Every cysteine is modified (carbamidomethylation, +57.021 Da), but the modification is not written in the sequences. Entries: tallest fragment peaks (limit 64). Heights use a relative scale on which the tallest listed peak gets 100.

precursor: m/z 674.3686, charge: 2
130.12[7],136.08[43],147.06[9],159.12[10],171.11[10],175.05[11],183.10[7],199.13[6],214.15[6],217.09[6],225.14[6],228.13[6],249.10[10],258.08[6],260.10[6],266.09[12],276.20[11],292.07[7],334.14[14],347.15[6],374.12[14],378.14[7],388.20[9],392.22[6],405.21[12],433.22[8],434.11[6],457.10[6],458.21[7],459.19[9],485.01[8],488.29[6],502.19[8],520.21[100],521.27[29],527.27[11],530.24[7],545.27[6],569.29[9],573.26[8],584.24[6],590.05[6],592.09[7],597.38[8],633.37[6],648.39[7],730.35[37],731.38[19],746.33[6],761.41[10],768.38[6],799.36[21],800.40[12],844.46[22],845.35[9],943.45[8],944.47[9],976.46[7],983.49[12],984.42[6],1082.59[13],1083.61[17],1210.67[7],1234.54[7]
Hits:
1. LGYAVNPLPFEK, 99%
PTMs: none; Chemical formula: C65H98N14O17; Error: -0.6 ppm; Explained intensity: 49%; Bond coverage: 10 of 11; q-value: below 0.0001; Taxon: Trichodesmium erythraeum; Order not shown by the fragments: P9-F10
Fragment ions: {"520.21": "y4", "136.08": "imm(Y)", "730.35": "y6", "521.27": "y4 iso1", "844.46": "y7", "731.38": "y6 iso1", "334.14": "b3", "405.21": "b4", "276.20": "y2", "171.11": "b2", "147.06": "y1", "388.20": "b4-NH3", "845.35": "y7 iso1", "502.19": "y4-H2O", "943.45": "y8", "130.12": "y1-NH3", "1234.54": "y11", "633.37": "y5", "258.08": "y2-H2O"}

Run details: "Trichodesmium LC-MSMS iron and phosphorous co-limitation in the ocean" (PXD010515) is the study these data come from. Biological source: Trichodesmium erythraeum IMS101. Protease used: trypsin. Measurements were performed with Orbitrap Fusion as the instrument. The fragment scans are low resolution (about ±0.5 m/z).